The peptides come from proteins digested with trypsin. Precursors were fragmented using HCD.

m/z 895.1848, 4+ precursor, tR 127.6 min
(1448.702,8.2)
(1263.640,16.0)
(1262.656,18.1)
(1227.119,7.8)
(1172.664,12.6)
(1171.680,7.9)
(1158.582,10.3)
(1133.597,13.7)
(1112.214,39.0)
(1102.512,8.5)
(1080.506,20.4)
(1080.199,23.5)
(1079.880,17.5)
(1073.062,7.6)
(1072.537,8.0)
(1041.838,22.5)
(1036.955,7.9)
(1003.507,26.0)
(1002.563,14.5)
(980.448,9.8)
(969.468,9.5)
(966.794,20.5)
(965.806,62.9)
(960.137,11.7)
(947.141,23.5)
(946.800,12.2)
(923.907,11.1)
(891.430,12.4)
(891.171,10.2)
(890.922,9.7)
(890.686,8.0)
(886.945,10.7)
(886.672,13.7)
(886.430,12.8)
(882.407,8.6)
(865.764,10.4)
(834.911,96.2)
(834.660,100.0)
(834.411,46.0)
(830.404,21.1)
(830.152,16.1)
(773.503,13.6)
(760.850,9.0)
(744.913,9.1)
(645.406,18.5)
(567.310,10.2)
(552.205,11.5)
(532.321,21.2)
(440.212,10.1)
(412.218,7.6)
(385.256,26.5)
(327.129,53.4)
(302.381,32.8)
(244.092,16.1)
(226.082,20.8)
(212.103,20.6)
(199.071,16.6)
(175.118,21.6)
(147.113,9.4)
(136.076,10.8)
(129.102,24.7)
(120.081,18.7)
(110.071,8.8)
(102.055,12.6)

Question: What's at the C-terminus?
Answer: Arginine, written R.

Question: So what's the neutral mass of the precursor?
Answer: Neutral mass = 4 × (m/z − 1.00728) = 3576.710 Da.

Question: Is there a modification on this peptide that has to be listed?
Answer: None to report.

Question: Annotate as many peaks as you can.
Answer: y_1 (175.118); y_3 (385.256); y_4 (532.321); y_5 (645.406); y_6 (773.503); y_8 (1002.563); y_9 (1133.597); y_9++ (567.310); y_10 (1262.656); y_12++ (744.913); y_18++ (1072.537); y_20++ (1158.582); y_21++ (1227.119); y_23+++ (865.764); y_25+++ (946.800); y_26+++ (965.806); y_27+++ (1003.507); y_28+++ (1041.838); y_29+++ (1079.880); y_30+++ (1112.214); y_30++++ (834.411); b_2 (244.092); b_2-H2O (226.082); b_5-H2O (552.205); b_20-NH3++ (1036.955); a_1 (102.055); precursor-H2O++++ (890.686); precursor-NH3++++ (890.922); internal-NP (212.103); internal-PND (327.129); internal-PNDL (440.212); Imm-H (110.071); Imm-F (120.081); y_30++++ isotope (834.660); y_30++++ 2nd isotope (834.911); precursor-NH3++++ isotope (891.171); precursor-NH3++++ 2nd isotope (891.430); y_25+++ isotope (947.141); y_29+++ isotope (1080.199); y_10 isotope (1263.640)

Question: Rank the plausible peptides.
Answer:
1. ENPNDLGGWAAHGDRESPADLLEMNDKLFPLR [0.99]